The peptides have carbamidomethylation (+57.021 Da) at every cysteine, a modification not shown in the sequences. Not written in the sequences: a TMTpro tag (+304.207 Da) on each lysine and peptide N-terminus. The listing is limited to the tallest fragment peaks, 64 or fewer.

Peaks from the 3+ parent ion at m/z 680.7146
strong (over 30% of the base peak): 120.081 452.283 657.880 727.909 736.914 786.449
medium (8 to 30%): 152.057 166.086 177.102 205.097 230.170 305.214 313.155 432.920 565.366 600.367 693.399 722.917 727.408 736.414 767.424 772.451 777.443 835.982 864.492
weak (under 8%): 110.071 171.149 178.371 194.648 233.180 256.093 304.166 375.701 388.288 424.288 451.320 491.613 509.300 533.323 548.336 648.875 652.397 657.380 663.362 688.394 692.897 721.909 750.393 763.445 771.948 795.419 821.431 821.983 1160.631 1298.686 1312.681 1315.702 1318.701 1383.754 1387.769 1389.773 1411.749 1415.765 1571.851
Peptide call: FISDKDASVVGFF (confidence 99%)
PTMs: only the fixed ones
Molecular formula: C84[13C]14H148N16[15N]4O26
Monoisotopic mass: 2039.1225 Da
Precursor error: -0.2 ppm
Matched intensity: 74%
Backbone bonds with an ion: 12 of 12
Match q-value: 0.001
Protein: Protein disulfide-isomerase A3 (Pdia3, P27773)
Peptide ends: one end was not made by the enzyme
Explained peaks: 120.081 (imm F), 166.086 (y1), 177.102 (int. GF-28), 205.097 (int. GF), 304.166 (int. VGF), 305.214 (whole tag), 313.155 (y2), 424.288 (a1), 452.283 (b1), 548.336 (int. DK), 565.366 (b2), 600.367 (b5^2), 648.875 (b6-18^2), 652.397 (b3), 657.880 (b6^2), 663.362 (int. DKD), 693.399 (b7^2), 727.909 (b8-18^2), 736.914 (b8^2), 750.393 (int. SDKD), 767.424 (b4), 777.443 (b9-18^2), 786.449 (b9^2), 835.982 (b10^2), 864.492 (b11^2)

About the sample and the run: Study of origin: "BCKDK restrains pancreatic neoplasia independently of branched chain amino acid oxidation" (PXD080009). Taxon: Mus musculus. Enzymatic digestion was performed using trypsin. The fragmentation method was HCD, and the measurements were made on Orbitrap Fusion Lumos.